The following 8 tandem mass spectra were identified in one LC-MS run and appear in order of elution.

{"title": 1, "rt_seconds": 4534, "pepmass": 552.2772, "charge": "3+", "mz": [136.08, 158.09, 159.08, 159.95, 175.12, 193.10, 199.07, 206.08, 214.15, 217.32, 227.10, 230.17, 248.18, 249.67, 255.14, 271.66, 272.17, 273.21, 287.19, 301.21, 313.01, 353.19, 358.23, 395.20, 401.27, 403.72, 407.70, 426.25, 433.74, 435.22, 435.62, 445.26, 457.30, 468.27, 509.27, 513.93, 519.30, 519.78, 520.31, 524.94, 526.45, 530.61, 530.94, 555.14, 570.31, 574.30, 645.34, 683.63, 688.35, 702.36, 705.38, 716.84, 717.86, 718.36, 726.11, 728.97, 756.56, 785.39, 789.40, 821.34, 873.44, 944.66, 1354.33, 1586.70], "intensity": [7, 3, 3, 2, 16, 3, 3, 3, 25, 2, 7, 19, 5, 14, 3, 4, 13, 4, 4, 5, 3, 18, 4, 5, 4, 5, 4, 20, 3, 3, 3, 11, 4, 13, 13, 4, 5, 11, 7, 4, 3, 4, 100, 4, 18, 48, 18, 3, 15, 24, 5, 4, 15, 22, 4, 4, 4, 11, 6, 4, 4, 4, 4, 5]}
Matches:
* (+229.16)-GASQ(+0.98)AGM(+15.99)TGYGRPR (confidence 99%)
Modified residues: a TMT 6/10/11-plex tag on the N-terminus, deamidation on Q4 and oxidation on M7
Peak identities:
175.12  y1
272.17  y2
705.38  y6
353.19  y6²⁺
403.72  y7²⁺
287.19  b1
358.23  b2
445.26  b3
574.30  b4
645.34  b5
702.36  b6
158.09  y1-NH3
255.14  y2-NH3
468.27  y4-NH3
688.35  y6-NH3
789.40  y7-NH3
395.20  y7-NH3²⁺
785.39  b7-CH4SO
530.94  precursor-CH4SO³⁺
136.08  Y immonium
230.17  cleaved tag

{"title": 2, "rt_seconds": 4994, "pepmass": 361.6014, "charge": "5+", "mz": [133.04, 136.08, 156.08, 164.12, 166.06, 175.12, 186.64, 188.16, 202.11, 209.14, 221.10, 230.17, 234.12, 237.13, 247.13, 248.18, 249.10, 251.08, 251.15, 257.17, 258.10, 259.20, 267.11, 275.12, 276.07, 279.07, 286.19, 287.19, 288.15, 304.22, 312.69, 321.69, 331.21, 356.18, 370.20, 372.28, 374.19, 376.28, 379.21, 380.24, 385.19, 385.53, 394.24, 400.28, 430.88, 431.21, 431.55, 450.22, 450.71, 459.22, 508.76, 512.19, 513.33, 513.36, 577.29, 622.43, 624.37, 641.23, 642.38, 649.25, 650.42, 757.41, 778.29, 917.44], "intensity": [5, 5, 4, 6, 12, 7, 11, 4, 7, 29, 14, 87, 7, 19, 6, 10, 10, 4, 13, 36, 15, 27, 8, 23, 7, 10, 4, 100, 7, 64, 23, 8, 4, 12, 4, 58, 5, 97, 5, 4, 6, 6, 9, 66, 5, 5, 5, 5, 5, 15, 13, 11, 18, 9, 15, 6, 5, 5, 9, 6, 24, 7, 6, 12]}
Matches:
* (+229.16)-GIIHHVC(+57.02)DEHK(+229.16) with an M+1 precursor (confidence 99%)
Modified residues: a TMT 6/10/11-plex tag on the N-terminus, carbamidomethylation on C7 and a TMT 6/10/11-plex tag on K11
Peak identities:
376.28  y1
257.17  y2²⁺
642.38  y3
321.69  y3²⁺
757.41  y4
379.21  y4²⁺
917.44  y5
459.22  y5²⁺
508.76  y6²⁺
577.29  y7²⁺
385.19  y7³⁺
430.88  y8³⁺
287.19  b1
400.28  b2
513.36  b3
650.42  b4
394.24  b5²⁺
624.37  y3-H2O
312.69  y3-H2O²⁺
370.20  y4-H2O²⁺
450.22  y5-H2O²⁺
450.71  y5-NH3²⁺
259.20  a1
372.28  a2
622.43  a4
209.14  internal HV-CO
237.13  internal HV
247.13  internal HH-CO
249.10  internal EH-H2O
251.15  internal IH
267.11  internal EH
275.12  internal HH
276.07  internal C(+57.02)D
374.19  internal HHV
512.19  internal HVC(+57.02)D
133.04  C(cam) immonium
230.17  cleaved tag
385.53  y7³⁺+i
431.21  y8³⁺+i
431.55  y8³⁺+2i

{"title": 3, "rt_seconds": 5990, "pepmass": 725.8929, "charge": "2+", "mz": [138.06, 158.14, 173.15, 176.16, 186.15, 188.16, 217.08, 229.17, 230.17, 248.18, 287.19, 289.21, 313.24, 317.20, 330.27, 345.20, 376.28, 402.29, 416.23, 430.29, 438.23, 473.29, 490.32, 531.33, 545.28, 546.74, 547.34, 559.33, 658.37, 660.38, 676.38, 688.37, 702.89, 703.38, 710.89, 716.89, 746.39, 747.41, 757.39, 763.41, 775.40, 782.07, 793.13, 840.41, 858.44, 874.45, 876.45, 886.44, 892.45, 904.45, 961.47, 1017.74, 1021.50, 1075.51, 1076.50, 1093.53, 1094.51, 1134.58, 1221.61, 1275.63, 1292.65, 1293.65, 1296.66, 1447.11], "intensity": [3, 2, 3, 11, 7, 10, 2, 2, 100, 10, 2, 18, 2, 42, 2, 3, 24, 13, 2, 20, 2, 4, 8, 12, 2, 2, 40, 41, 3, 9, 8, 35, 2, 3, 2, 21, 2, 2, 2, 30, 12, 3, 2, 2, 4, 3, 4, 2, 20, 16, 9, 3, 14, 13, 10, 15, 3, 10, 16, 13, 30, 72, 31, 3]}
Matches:
* (+229.16)-SLEESEGNK(+229.16) (confidence 99%)
Modified residues: a TMT 6/10/11-plex tag on the N-terminus and a TMT 6/10/11-plex tag on K9
Peak identities:
376.28  y1
490.32  y2
547.34  y3
676.38  y4
763.41  y5
892.45  y6
1021.50  y7
1134.58  y8
317.20  b1
430.29  b2
559.33  b3
688.37  b4
775.40  b5
904.45  b6
961.47  b7
1075.51  b8
473.29  y2-NH3
658.37  y4-H2O
746.39  y5-NH3
874.45  y6-H2O
757.39  b5-H2O
886.44  b6-H2O
289.21  a1
402.29  a2
531.33  a3
660.38  a4
747.41  a5
876.45  a6
716.89  precursor-H2O²⁺
217.08  internal ES
230.17  cleaved tag

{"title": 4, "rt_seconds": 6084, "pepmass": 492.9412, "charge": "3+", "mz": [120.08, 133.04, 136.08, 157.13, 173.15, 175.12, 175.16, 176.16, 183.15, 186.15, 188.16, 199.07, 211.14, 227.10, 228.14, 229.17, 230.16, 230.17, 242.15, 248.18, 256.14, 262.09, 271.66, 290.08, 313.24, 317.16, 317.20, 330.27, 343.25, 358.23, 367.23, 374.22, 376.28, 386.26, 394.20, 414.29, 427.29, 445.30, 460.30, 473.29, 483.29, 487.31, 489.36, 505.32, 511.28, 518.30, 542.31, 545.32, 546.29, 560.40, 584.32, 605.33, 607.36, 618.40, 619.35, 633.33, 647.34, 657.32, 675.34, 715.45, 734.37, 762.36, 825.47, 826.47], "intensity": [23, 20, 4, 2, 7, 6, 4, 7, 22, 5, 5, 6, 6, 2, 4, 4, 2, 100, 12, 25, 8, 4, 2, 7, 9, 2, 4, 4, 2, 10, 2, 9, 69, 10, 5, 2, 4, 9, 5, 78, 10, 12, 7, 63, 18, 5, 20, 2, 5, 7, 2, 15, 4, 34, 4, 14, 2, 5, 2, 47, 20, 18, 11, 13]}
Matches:
* DK(+229.16)C(+57.02)EPLEK(+229.16) (confidence 99%)
Modified residues: a TMT 6/10/11-plex tag on K2, carbamidomethylation on C3 and a TMT 6/10/11-plex tag on K8
Peak identities:
376.28  y1
505.32  y2
618.40  y3
715.45  y4
358.23  y4²⁺
473.29  b2
633.33  b3
317.16  b3²⁺
762.36  b4
487.31  y2-H2O
228.14  b2-H2O²⁺
445.30  a2
605.33  a3
734.37  a4
183.15  internal PL-CO
211.14  internal PL
227.10  internal EP
262.09  internal C(+57.02)E-CO
290.08  internal C(+57.02)E
518.30  internal K(+229.16)C(+57.02)
647.34  internal K(+229.16)C(+57.02)E
133.04  C(cam) immonium
230.17  cleaved tag

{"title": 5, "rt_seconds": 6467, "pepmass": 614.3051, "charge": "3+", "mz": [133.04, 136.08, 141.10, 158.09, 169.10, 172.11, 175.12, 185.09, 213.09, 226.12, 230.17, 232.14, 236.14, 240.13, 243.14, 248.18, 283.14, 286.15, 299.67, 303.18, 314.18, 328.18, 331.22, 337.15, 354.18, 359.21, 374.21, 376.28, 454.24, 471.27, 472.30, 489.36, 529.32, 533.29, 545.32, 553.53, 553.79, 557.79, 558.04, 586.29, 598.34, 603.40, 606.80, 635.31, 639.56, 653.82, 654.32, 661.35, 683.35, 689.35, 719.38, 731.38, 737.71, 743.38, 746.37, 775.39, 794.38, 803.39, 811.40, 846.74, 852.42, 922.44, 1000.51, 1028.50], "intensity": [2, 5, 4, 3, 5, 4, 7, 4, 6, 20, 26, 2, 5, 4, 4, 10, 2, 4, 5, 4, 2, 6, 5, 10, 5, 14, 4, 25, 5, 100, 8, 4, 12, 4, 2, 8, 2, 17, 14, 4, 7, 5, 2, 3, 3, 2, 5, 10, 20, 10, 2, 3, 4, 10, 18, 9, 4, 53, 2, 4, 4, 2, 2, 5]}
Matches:
* (+229.16)-ELGC(+57.02)GGPQQPDPAAGR with an M+2 precursor (confidence 99%)
Modified residues: a TMT 6/10/11-plex tag on the N-terminus and carbamidomethylation on C4
Peak identities:
175.12  y1
232.14  y2
303.18  y3
374.21  y4
471.27  y5
236.14  y5²⁺
586.29  y6
683.35  y7
811.40  y8
359.21  b1
472.30  b2
529.32  b3
689.35  b4
746.37  b5
803.39  b6
1028.50  b8
158.09  y1-NH3
286.15  y3-NH3
454.24  y5-NH3
794.38  y8-NH3
922.44  y9-NH3
331.22  a1
661.35  a4
775.39  a6
1000.51  a8
141.10  internal PA-CO
169.10  internal PA
185.09  internal PD-CO
213.09  internal PD
226.12  internal PQ
240.13  internal PAA
283.14  internal GPQ
354.18  internal PQQ
133.04  C(cam) immonium
230.17  cleaved tag

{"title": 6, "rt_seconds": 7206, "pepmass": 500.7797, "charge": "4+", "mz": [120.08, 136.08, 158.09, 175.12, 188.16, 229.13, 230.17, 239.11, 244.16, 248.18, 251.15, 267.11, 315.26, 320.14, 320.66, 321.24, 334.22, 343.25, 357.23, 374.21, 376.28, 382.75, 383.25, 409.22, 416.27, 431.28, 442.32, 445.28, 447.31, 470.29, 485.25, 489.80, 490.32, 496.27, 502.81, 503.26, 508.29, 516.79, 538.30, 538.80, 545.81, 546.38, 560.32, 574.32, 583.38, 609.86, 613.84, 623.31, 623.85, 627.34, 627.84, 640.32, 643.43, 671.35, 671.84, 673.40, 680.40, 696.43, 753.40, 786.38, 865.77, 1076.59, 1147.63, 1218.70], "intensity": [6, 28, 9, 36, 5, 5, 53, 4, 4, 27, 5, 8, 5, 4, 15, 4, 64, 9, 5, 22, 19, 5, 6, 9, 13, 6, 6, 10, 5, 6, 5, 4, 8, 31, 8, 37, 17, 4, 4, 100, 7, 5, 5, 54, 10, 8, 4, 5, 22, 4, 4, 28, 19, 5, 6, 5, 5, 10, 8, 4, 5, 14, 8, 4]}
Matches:
* (+229.16)-TRLPYTDAVLHEAQR with an M+1 precursor (confidence 99%)
Modified residues: a TMT 6/10/11-plex tag on the N-terminus
Peak identities:
175.12  y1
374.21  y3
503.26  y4
640.32  y5
320.66  y5²⁺
753.40  y6
244.16  b2²⁺
1076.59  b7
538.80  b7²⁺
1147.63  b8
574.32  b8²⁺
623.85  b9²⁺
680.40  b10²⁺
158.09  y1-NH3
485.25  y4-H2O
470.29  b2-NH3
583.38  b3-NH3
496.27  precursor-NH3⁴⁺
239.11  internal HE-CO
251.15  internal LH
267.11  internal HE
136.08  Y immonium
230.17  cleaved tag

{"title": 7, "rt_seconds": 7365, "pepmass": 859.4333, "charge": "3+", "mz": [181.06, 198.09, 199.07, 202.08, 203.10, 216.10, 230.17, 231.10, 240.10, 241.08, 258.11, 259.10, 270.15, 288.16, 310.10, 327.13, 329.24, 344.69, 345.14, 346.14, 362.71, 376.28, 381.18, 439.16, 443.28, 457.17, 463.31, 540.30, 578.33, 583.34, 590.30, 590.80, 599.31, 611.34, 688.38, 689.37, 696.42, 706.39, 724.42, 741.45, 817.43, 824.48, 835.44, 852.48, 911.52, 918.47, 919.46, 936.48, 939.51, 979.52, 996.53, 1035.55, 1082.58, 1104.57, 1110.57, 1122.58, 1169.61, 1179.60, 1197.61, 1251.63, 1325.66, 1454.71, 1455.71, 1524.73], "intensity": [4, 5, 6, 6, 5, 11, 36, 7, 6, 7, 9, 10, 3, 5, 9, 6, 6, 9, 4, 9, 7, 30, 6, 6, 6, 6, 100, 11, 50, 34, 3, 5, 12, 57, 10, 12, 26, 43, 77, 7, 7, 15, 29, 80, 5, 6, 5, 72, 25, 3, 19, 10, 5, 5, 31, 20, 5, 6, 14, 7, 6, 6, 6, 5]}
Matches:
* (+229.16)-VD(-18.01)NALQSGNSQESVTEQDSK(+229.16) (confidence 85%)
Modified residues: a TMT 6/10/11-plex tag on the N-terminus, dehydration on D2 and a TMT 6/10/11-plex tag on K20
Peak identities:
376.28  y1
463.31  y2
578.33  y3
706.39  y4
835.44  y5
936.48  y6
1035.55  y7
1122.58  y8
1251.63  y9
329.24  b1
540.30  b3
611.34  b4
724.42  b5
852.48  b6
939.51  b7
996.53  b8
1110.57  b9
1197.61  b10
1325.66  b11
1454.71  b12
688.38  y4-H2O
689.37  y4-NH3
344.69  y4-H2O²⁺
817.43  y5-H2O
918.47  y6-H2O
919.46  y6-NH3
1104.57  y8-H2O
1179.60  b10-H2O
583.34  a4
696.42  a5
824.48  a6
911.52  a7
1082.58  a9
1169.61  a10
198.09  internal QS-H2O
202.08  internal NS
203.10  internal TE-CO
216.10  internal QS
231.10  internal TE
240.10  internal QE-H2O
258.11  internal QE
259.10  internal SGN
270.15  internal SVT-H2O
288.16  internal SVT
327.13  internal SQE-H2O
345.14  internal SQE
346.14  internal SGNS
230.17  cleaved tag
1455.71  b12+i

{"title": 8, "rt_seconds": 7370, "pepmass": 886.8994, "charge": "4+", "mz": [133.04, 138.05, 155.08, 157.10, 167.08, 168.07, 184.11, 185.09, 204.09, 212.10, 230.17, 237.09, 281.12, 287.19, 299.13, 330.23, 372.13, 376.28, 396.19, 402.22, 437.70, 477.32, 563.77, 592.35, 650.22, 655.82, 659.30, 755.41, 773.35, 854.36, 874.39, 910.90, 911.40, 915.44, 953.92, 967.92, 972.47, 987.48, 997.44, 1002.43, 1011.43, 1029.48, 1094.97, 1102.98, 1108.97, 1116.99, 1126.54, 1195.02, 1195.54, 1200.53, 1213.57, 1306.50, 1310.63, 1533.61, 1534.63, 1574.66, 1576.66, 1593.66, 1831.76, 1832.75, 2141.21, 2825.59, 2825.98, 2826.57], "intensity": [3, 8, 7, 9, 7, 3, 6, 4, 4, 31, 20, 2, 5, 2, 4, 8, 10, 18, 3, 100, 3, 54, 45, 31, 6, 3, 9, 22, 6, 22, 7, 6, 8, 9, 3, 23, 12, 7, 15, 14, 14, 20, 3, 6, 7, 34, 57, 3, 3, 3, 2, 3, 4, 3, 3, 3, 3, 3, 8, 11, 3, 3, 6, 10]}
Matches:
* (+229.16)-GDPC(+57.02)NTIC(+57.02)C(+57.02)REDLNSPNPSPGGC(+57.02)YDTK(+229.16) with an M+2 precursor (confidence 98%)
Modified residues: a TMT 6/10/11-plex tag on the N-terminus, carbamidomethylation on C4, carbamidomethylation on C8, carbamidomethylation on C9, carbamidomethylation on C23 and a TMT 6/10/11-plex tag on K27
Peak identities:
376.28  y1
477.32  y2
592.35  y3
755.41  y4
915.44  y5
972.47  y6
1029.48  y7
1126.54  y8
563.77  y8²⁺
1213.57  y9
1310.63  y10
655.82  y10²⁺
287.19  b1
402.22  b2
659.30  b4
773.35  b5
874.39  b6
987.48  b7
854.36  b12²⁺
910.90  b13²⁺
967.92  b14²⁺
1011.43  b15²⁺
1116.99  b17²⁺
1574.66  b11-H2O
1002.43  b15-H2O²⁺
155.08  internal PG
157.10  internal SP-CO
167.08  internal SP-H2O
184.11  internal PN-CO
185.09  internal SP
212.10  internal PN
281.12  internal NSP-H2O
299.13  internal NSP
372.13  internal PC(+57.02)N
396.19  internal SPNP
650.22  internal PGGC(+57.02)YD
133.04  C(cam) immonium
230.17  cleaved tag
911.40  b13²⁺+i

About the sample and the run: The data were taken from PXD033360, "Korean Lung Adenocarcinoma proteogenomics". The sample was prepared from Homo sapiens. Sample conditions: material: lung tissue; clinical group: never-smoker lung adenocarcinoma without EGFR or ALK alteration; extract: tryptic peptides, high-pH reversed-phase fraction, global proteome; fraction: 18. Proteins were digested with trypsin. The measurements used Q Exactive as the mass spectrometer and HCD for fragmentation.